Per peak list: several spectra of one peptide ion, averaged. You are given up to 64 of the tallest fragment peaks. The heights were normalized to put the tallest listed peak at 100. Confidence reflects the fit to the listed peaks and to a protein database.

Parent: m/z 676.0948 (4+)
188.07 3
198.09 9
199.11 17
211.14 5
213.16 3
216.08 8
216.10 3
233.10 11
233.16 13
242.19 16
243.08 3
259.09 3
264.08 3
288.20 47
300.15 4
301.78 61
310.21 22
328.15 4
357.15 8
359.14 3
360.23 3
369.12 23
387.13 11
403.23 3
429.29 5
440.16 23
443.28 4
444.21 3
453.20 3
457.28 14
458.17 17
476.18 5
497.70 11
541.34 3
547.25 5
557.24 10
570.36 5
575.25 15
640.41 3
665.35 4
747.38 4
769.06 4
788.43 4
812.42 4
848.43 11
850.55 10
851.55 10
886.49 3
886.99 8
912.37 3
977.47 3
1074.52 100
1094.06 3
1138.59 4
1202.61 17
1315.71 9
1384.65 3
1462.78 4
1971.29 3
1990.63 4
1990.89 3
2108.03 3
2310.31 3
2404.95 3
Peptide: EMGSAVPEEPVLFIKPETALC(+57.02)DLR (prob. 0.99)
Modifications: carbamidomethylation on C21; Elemental formula: C119H193N29O38S2; Monoisotopic mass: 2700.3503 Da; Explained intensity: 59%; Bond coverage: 13 of 23; Species: Escherichia coli
Matched peaks: y2 (288.20) | y3 (403.23) | y6 (747.38) | y7 (848.43) | y8 (977.47) | y9 (1074.52) | y10 (1202.61) | y11 (1315.71) | y12 (1462.78) | y13++ (788.43) | y15++ (886.49) | b5 (476.18) | b6 (575.25) | b2-H2O (243.08) | b4-H2O (387.13) | b5-H2O (458.17) | b6-H2O (557.24) | b9-H2O (912.37) | a2 (233.10) | a6 (547.25) | int GSA-H2O (198.09) | int VL (213.16) | int GSA (216.10) | int IK (242.19) | int EE (259.09) | int PVL (310.21) | int PET (328.15) | int VLF (360.23) | int PEEP (453.20) | int PVLF (457.28) | int PVLFI (570.36) | int PEEPVL (665.35)

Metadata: The sample was sourced from Escherichia coli. MS2 fragmentation method: HCD.